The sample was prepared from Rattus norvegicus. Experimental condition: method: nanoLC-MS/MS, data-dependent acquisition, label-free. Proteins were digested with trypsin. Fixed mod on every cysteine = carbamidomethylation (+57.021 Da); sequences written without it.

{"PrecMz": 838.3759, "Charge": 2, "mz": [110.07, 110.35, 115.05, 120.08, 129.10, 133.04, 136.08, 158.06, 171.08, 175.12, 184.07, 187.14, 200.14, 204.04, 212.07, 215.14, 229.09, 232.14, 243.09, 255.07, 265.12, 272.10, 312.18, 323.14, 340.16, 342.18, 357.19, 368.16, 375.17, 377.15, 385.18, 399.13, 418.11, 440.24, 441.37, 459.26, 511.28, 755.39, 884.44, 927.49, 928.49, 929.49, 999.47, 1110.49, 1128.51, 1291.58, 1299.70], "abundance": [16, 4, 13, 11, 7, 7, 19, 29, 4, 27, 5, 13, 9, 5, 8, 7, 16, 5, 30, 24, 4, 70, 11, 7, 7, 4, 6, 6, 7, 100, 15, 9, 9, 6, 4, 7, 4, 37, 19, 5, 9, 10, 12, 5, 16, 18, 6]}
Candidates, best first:
1) [+43.0058]-NNLYEDEPFAQHR | 85%
PTMs: carbamylation on the N-terminus | Molecular formula: C72H102N22O25 | Mass error: -0.8 ppm | Matched intensity: 52% | Cleavages seen: 11 of 12 | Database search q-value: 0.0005 | Measured neutral mass: 1674.737 Da | Residues whose order the peaks leave open: P8-F9
Annotated peaks:
| m/z | ion |
|---|---|
| 110.07 | imm(H) |
| 120.08 | imm(F) |
| 136.08 | imm(Y) |
| 158.06 | b1 |
| 175.12 | y1 |
| 255.07 | b2-17 |
| 272.10 | b2 |
| 312.18 | y2 |
| 357.19 | a3 |
| 368.16 | b3-17 |
| 385.18 | b3 |
| 440.24 | y3 |
| 511.28 | y4 |
| 755.39 | y6 |
| 884.44 | y7 |
| 999.47 | y8 |
| 1110.49 | y9-18 |
| 1128.51 | y9 |
| 1291.58 | y10 |